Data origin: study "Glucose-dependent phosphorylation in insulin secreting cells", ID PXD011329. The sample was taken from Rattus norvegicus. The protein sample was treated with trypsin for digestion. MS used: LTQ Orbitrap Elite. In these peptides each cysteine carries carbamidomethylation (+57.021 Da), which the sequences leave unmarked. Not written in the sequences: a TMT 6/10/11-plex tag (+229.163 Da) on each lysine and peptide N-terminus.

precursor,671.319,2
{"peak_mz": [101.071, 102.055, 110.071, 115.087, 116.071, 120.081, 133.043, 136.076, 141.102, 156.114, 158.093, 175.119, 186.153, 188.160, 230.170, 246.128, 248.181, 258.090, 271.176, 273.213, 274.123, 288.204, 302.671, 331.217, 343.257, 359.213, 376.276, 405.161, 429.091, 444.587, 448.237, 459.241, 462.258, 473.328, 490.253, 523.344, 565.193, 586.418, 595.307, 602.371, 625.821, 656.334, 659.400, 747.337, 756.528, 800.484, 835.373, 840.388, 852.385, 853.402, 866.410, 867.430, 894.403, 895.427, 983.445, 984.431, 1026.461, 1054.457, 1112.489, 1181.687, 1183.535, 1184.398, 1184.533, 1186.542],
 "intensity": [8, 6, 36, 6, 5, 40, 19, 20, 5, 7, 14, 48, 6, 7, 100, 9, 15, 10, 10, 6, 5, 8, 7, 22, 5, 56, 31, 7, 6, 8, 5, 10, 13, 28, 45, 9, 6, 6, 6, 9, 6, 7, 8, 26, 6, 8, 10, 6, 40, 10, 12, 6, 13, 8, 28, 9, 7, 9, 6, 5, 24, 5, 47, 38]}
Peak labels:
175.119,y1 +R
288.204,y2 +L
448.237,y3 +C
595.307,y4 +F
852.385,y6 +PC
359.213,b1 +E
490.253,b2 +M
747.337,b4 +PC
894.403,b5 +F
158.093,y1-NH3
271.176,y2-NH3
331.217,a1
462.258,a2
866.410,a5
405.161,int PCF
565.193,int PCFC
102.055,imm E
120.081,imm F
133.043,imm C(cam)
230.170,tag ion
Hits:
#1 EMPCFCLR: 99%
Mods: only the fixed ones
Elemental formula: C54[13C]4H93N14[15N]O15S3
Calculated monoisotopic mass: 1340.6242 Da
From protein: NudC domain-containing protein 1 (Nudcd1, A0A9K3Y8F7)
Protein positions: 448-455
Species: Rattus norvegicus
Observed mass: 1340.623 Da
Order not fixed by the main ion series: P3-C4